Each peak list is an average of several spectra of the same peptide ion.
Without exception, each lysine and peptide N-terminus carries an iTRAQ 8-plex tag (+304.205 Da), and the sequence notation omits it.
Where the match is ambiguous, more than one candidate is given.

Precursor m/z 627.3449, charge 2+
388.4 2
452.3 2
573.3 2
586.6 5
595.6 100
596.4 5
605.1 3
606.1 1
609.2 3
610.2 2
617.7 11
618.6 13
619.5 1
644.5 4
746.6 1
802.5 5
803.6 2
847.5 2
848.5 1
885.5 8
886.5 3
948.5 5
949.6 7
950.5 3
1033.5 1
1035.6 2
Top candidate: M[Oxidation]GTPALTSR
Conf.: 90%
Calculated monoisotopic mass: 1252.6752 Da
Intensity explained: 12%
Assignments: 618.6 -> precursor-H2O^2, 644.5 -> y6, 802.5 -> y8, 803.6 -> y8 13C

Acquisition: Sample organism: Arabidopsis thaliana. Acquired with CID fragmentation. Fragment tolerance: 0.5 m/z.